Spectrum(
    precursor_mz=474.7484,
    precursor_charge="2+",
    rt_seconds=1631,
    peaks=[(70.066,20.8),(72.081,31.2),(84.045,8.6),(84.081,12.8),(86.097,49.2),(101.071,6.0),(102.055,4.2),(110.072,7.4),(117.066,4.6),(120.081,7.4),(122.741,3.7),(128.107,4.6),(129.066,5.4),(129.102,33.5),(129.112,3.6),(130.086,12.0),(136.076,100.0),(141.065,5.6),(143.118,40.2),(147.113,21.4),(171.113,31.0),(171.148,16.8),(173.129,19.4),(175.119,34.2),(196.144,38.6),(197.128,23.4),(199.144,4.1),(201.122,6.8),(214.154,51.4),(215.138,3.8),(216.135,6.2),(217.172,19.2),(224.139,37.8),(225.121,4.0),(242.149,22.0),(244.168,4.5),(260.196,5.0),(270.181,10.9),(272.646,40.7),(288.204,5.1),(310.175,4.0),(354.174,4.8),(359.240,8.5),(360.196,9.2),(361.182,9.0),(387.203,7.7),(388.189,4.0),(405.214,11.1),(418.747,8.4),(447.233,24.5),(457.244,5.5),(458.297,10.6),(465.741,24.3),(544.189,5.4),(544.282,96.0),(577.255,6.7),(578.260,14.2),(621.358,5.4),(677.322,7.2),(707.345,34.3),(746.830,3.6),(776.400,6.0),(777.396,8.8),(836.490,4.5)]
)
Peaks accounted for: 175.119: y1 | 360.196: y3 | 447.233: y4 | 544.282: y5 | 272.646: y5^2 | 707.345: y6 | 354.174: y6^2 | 242.149: b2 | 405.214: b3 | 224.139: b2-H2O | 225.121: b2-NH3 | 387.203: b3-H2O | 388.189: b3-NH3 | 101.071: a1 | 214.154: a2 | 465.741: parent-H2O^2 | 70.066: Imm-P | 84.045: Imm-Q-NH3 | 86.097: Imm-L/I | 129.112: Imm-R | 136.076: Imm-Y
Proposed peptide: QLYPSGQR
Match probability: 0.98
Mods: none; Elemental formula: C41H65N13O13; Calculated mass: 947.4825 Da; Precursor mass error: -0.2 ppm; Bond coverage: 5 of 7; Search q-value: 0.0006; Protein match: Malonate--CoA ligase ACSF3, mitochondrial (Acsf3, Q3URE1); Location: 570-577; Precursor neutral mass: 947.482 Da; Stretches of unproven order: Q1-L2, G6-Q7

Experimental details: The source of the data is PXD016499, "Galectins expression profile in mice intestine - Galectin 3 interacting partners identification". Species of origin: Mus musculus. Recorded for this sample: strain: C57BL/6; material: jejunum enterocytes. The digesting enzyme was trypsin. Fragmentation technique: HCD.